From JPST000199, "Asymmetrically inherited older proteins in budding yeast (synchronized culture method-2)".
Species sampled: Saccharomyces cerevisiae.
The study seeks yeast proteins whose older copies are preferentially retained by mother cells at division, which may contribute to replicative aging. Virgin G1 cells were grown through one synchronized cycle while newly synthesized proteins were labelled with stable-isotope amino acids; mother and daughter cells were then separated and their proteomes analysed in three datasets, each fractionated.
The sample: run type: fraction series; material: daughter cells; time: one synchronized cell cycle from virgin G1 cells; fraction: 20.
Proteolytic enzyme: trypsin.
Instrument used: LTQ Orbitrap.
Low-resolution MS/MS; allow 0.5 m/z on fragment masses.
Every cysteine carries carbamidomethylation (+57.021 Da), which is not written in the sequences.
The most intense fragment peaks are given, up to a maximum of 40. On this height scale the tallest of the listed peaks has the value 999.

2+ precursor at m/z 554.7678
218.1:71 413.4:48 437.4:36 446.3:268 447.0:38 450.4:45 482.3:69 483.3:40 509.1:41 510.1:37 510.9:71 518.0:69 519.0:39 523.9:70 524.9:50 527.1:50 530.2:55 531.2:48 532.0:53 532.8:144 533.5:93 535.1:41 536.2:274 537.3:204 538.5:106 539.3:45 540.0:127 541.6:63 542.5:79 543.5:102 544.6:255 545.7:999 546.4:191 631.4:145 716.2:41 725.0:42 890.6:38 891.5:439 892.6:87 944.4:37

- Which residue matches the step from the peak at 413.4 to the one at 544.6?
  Subtraction gives 131.2, which matches the residue mass of methionine (M) (131.0).

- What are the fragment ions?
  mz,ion
218.1,b2
413.4,y3
446.3,y7++
544.6,y4
545.7,prec-H2O++
631.4,y5
891.5,y7
892.6,y7 isotope

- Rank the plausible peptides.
  CGPYSMFLK(+6.02) (confidence 95%)